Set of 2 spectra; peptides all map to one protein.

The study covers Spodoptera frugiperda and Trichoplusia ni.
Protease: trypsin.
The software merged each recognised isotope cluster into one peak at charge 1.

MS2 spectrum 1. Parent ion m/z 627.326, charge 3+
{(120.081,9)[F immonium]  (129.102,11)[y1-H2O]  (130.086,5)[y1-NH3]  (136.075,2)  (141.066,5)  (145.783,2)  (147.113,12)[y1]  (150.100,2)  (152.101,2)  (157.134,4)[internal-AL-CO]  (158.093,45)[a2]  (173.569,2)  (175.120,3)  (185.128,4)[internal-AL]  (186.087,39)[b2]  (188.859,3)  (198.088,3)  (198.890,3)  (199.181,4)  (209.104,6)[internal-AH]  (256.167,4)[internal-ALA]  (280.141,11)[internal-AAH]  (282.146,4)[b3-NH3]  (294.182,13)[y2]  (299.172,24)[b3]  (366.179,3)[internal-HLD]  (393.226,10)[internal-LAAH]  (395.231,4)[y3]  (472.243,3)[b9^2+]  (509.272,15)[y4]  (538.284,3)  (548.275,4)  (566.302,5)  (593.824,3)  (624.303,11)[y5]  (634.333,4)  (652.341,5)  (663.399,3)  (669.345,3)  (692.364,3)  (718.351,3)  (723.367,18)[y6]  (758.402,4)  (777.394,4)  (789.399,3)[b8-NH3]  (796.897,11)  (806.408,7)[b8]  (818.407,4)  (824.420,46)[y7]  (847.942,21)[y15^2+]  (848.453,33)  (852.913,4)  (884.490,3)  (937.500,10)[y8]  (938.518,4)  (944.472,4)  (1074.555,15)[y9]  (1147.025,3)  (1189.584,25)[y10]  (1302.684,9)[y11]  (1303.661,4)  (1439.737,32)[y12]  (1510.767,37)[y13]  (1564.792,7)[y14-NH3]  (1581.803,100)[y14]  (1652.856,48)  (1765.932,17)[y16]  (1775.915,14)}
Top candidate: NALAAHLDHLTVDNTFK
Assignment confidence: 0.99
Close rivals: n/a

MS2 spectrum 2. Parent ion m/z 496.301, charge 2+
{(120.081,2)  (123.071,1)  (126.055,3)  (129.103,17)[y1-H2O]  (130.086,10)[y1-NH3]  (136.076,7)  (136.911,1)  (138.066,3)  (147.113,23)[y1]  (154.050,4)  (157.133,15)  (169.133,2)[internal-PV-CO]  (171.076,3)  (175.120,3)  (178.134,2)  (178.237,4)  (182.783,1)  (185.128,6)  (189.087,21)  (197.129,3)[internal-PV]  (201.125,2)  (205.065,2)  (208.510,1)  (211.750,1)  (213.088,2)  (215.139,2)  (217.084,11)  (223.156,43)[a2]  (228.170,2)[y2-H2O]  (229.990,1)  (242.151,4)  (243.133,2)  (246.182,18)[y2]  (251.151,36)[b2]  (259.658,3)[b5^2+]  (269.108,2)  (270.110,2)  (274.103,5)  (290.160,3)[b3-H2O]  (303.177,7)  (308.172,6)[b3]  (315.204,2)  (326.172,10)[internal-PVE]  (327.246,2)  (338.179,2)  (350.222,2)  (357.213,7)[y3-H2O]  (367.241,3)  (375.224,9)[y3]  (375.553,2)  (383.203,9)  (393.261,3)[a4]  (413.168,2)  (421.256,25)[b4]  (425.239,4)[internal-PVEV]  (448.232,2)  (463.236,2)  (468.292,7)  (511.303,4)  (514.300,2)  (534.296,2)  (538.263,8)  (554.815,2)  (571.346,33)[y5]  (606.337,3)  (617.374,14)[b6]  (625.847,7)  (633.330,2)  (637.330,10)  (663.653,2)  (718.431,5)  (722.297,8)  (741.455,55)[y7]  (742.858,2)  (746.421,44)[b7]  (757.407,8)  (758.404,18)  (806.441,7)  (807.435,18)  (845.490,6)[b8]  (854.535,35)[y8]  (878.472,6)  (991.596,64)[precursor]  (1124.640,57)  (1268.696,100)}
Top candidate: HLGLPVEVK
Assignment confidence: 0.99
Close rivals: n/a

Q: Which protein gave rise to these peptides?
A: Vacuolar protein sorting-associated protein 13D (LOC113504679, A0A7E5WRG5, Trichoplusia ni).